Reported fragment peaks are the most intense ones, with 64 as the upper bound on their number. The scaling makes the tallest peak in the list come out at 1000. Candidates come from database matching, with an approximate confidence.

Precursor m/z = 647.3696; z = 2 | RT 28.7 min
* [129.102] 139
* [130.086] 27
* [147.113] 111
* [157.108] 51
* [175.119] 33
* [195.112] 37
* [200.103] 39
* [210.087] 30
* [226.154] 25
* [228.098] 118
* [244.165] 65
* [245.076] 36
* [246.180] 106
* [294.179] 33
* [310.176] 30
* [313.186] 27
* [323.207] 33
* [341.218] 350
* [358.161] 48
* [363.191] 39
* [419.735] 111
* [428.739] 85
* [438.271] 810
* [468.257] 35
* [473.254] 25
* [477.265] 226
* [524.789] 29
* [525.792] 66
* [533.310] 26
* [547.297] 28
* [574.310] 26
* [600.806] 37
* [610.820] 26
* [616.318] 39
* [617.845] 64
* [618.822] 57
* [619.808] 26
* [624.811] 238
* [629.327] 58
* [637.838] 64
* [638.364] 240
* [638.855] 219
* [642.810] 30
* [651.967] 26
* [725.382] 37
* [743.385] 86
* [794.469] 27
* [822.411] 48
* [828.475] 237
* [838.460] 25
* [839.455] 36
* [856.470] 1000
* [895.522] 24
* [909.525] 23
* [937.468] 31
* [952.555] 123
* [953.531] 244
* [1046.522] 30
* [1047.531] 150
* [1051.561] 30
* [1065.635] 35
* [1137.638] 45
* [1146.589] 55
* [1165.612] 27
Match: RPLSAMSLPPPK
Est. probability: 60%
Runners-up: RPLASMSLPPPK [15%]
Two adjacent residues could be the other way round.
Neutral mass: 1292.725 Da
Fragment matches (first sequence): 856.470 -> b8, 438.271 -> y4, 341.218 -> y3, 953.531 -> b9, 638.364 -> prec-18^2+, 828.475 -> a8, 477.265 -> b9^2+, 638.855 -> prec-17^2+, 129.102 -> y1-18, 147.113 -> y1, 419.735 -> b8-18^2+, 743.385 -> b7, 428.739 -> b8^2+, 525.792 -> b10^2+, 244.165 -> y2, 1137.638 -> y11, 363.191 -> b7-18^2+, 725.382 -> b7-18, 195.112 -> internal-PP, 468.257 -> b9-18^2+, 323.207 -> y3-18, 130.086 -> y1-17, 838.460 -> b8-18, 226.154 -> y2-18

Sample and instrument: Sample details: run type: standard. Tandem mass spectra were obtained by HCD. Material: synthetic peptides.